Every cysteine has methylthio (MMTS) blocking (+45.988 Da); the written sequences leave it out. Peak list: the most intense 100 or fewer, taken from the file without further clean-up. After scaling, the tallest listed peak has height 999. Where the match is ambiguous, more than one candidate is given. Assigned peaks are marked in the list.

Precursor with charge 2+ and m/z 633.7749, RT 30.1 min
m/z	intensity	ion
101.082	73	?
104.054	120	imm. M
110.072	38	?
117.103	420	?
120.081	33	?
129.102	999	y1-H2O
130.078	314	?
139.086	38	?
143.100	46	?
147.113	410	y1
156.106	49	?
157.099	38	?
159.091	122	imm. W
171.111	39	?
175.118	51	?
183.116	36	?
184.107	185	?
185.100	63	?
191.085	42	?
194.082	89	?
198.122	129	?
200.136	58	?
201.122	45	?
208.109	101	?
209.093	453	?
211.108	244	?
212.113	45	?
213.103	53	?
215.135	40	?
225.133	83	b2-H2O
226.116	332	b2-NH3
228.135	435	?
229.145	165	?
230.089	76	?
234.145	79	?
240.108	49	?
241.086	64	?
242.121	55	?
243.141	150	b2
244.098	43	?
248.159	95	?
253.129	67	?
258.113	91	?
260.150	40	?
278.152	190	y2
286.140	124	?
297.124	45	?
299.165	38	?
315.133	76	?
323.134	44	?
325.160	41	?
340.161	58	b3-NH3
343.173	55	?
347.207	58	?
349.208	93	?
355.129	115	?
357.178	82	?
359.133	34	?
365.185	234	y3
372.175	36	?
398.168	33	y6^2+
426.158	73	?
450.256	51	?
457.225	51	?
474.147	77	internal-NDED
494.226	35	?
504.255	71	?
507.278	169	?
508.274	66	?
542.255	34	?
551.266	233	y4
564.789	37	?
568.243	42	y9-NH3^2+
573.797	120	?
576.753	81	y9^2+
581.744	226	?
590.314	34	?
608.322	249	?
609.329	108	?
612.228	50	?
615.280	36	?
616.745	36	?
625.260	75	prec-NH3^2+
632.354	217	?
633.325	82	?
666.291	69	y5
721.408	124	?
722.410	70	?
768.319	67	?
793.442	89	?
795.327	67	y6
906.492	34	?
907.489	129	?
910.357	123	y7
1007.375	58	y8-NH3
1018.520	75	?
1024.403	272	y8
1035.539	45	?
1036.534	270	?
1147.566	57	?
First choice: NKNDEDWSMK 0.99
Modified residues: none
Chemical formula: C52H79N15O20S
Calculated mass: 1265.5347 Da
Error: +0.5 ppm
Intensity explained: 34%
Bond coverage: 9 of 9
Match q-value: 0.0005
Precursor neutral mass: 1265.535 Da
Order taken from the database: none

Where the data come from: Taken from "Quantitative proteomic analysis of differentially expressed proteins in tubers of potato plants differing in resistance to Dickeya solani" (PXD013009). Sample from Solanum tuberosum. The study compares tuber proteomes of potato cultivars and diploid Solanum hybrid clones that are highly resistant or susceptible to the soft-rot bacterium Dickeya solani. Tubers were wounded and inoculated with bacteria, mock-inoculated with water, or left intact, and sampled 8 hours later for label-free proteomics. Recorded for this sample: material: tuber tissue. Protein digestion was performed with trypsin. Spectra were acquired on Q Exactive.